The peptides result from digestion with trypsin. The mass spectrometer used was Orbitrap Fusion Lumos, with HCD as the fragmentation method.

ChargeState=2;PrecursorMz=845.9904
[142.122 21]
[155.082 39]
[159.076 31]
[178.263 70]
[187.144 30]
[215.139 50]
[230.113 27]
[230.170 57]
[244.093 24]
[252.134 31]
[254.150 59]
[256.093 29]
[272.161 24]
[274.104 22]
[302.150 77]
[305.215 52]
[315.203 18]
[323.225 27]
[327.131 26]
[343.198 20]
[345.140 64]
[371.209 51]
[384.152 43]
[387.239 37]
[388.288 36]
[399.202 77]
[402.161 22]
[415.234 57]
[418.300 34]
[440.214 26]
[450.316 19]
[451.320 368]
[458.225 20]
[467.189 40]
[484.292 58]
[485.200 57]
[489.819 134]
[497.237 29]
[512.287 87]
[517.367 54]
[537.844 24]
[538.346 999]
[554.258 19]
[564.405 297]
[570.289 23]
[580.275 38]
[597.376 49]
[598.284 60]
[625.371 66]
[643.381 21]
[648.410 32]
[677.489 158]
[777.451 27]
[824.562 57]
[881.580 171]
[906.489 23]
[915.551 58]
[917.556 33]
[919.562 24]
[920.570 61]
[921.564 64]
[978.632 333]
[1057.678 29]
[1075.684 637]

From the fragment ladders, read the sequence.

Precursor record: m/z 845.9904 | charge 2+ | neutral mass 1689.966 Da.

y ladder from the C-terminus, baseline water + proton = 19.018:
y1 451.320: +432.302 = K(+304.21)
y2 564.405: +113.085 = L/I
y3 677.489: +113.084 = L/I
y4 824.562: +147.073 = F
y5 881.580: +57.018 = G
y6 978.632: +97.052 = P
y7 1075.684: +97.052 = P
Whole peptide (MH+) minus the last y ion: 615.29 = an unresolved gap

The b ions, taken from the N-terminus, build up from a proton (1.007):
b2 215.139: +214.132 = a gap that could be L/I + T
b3 272.161: +57.022 = G
b4 343.198: +71.037 = A
b5 458.225: +115.027 = D

The complement of y 1075.684 lies 158.07 from b 458.225: a gap that could be A + S, or G + T

These steps get as far as {214.132}GAD{158.07}PPGFLLK(+304.21), leaving the gaps open. Mass does not tell L from I, so L stands for either.

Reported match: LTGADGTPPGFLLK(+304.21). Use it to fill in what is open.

LT weighs 214.132, for the gap of 214.132.
GT weighs 158.069, for the gap of 158.07.
The whole peptide comes to 1689.963 Da, against 1689.966 measured.

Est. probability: 0.99
What each peak is: 155.08 = internal-PG; 159.08 = internal-TG; 187.14 = a2; 215.14 = b2; 230.11 = internal-TGA; 244.09 = internal-GAD; 252.13 = internal-PPG; 254.15 = b3-18; 256.09 = internal-DGT-18; 272.16 = b3; 274.10 = internal-DGT; 302.15 = internal-PGF; 305.22 = intact tag; 315.20 = a4; 343.20 = b4; 345.14 = internal-TGAD; 399.20 = internal-PPGF; 415.23 = internal-PGFL; 440.21 = b5-18; 451.32 = y1; 458.23 = b5; 497.24 = b6-18; 512.29 = internal-PPGFL; 538.35 = y7^2+; 564.41 = y2; 598.28 = b7-18; 625.37 = internal-PPGFLL; 677.49 = y3; 824.56 = y4; 881.58 = y5; 978.63 = y6; 1075.68 = y7